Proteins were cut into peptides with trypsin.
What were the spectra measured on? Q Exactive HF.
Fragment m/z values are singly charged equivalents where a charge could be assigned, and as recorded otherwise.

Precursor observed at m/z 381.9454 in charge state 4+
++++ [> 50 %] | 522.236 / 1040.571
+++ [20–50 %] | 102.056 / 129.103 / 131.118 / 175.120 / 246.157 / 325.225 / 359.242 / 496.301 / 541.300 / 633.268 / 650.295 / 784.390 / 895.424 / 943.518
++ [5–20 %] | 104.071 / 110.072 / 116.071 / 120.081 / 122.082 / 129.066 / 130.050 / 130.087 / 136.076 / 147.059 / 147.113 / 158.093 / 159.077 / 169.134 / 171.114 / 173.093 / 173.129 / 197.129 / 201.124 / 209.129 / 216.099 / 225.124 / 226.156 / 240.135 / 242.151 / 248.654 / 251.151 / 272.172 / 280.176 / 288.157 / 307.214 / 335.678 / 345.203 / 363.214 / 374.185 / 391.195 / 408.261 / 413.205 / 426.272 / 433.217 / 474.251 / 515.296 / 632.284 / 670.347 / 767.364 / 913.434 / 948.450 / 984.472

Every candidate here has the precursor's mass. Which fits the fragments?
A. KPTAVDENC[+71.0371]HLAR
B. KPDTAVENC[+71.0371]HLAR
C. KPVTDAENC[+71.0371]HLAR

KPVTDAENC[+71.0371]HLAR, option C. In terms of matched b and y ions, the counts are 10 for A, 10 for B and 14 for C.

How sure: 90%
Interpreted peaks:
175.120: y1
246.157: y2
359.242: y3
496.301: y4
248.654: y4(2+)
670.347: y5
335.678: y5(2+)
784.390: y6
913.434: y7
984.472: y8
226.156: b2
325.225: b3
426.272: b4
541.300: b5
158.093: y1-NH3
767.364: y6-NH3
895.424: y7-H2O
209.129: b2-NH3
307.214: b3-H2O
408.261: b4-H2O
413.205: internal-PVTD
102.056: immonium E
110.072: immonium H